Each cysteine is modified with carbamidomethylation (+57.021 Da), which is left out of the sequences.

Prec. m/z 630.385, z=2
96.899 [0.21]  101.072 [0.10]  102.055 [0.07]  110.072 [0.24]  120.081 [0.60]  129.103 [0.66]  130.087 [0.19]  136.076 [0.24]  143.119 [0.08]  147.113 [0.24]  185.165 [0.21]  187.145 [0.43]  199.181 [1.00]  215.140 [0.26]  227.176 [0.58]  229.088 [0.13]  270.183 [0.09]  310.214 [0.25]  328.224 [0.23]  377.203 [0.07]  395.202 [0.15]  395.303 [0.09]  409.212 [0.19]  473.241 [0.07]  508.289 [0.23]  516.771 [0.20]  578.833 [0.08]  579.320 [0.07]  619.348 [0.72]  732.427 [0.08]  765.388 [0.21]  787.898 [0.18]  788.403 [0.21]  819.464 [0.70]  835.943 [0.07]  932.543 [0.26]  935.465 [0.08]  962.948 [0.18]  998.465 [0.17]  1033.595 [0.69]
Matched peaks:
  147.113 y1
  409.212 y3
  619.348 y5
  732.427 y6
  819.464 y7
  932.543 y8
  1033.595 y9
  227.176 b2
  328.224 b3
  129.103 y1-H2O
  130.087 y1-NH3
  310.214 b3-H2O
  199.181 a2
  187.145 int. LT-CO
  215.140 int. LT
  473.241 int. PLFD
  120.081 Imm-F
Match: LLTLSLPLFDK (0.99)
Mods: none; Monoisotopic mass: 1258.7537 Da; Matched intensity: 68%; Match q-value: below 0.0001; Neutral mass: 1258.755 Da

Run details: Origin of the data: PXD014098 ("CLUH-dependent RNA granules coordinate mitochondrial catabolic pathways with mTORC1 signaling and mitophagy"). The sample comes from Mus musculus. The proteins underwent trypsin digestion. Fragmentation by HCD; spectra measured on Q Exactive.